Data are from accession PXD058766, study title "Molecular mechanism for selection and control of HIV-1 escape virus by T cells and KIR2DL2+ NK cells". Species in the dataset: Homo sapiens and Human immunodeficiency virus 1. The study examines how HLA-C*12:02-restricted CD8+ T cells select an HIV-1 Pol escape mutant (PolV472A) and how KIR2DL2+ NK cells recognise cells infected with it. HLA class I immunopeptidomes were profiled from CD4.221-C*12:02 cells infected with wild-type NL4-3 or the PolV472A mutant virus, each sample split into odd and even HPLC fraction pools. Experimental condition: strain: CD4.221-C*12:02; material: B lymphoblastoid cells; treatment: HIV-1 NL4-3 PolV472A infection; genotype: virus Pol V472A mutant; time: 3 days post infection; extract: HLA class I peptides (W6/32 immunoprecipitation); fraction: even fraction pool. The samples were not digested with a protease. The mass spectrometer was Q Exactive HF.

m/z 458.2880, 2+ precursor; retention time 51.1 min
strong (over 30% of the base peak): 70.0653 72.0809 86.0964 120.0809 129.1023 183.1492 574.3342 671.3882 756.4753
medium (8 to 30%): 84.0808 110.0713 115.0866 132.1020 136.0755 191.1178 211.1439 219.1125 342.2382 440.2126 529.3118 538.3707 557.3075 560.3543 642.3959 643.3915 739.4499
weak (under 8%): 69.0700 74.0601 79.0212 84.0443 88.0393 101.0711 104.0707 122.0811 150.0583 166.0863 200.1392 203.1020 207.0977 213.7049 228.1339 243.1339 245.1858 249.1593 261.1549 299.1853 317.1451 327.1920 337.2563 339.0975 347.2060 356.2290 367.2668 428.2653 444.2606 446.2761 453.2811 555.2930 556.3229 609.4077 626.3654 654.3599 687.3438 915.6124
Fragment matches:
  132.10 y1+ +L
  245.19 y2+ +I
  342.24 y3+ +P
  219.11 b2+ +FA
  347.21 b3+ +K
  446.28 b4+ +V
  574.33 b5+ +Q
  671.39 b6+ +P
  428.27 b4-H2O+
  556.32 b5-H2O+
  557.31 b5-NH3+
  654.36 b6-NH3+
  327.19 b6-H2O++
  191.12 a2+
  643.39 a6+
  183.15 int. PI-CO
  200.14 int. AK
  211.14 int. PI
  228.13 int. VQ
  356.23 int. KVQ
  453.28 int. KVQP
  70.07 P immonium
  72.08 V immonium
  84.04 Q-NH3 immonium
  84.08 K-NH3 immonium
  86.10 L/I immonium
  101.07 Q immonium
  120.08 F immonium
Peptide call: FAKVQPIL
Posterior probability: 0.99
Elemental formula: C45H74N10O10
Matched intensity: 71%
Backbone bonds with an ion: 6 of 7
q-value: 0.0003
Measured neutral mass: 914.561 Da
Residues the ladder does not order: F1-A2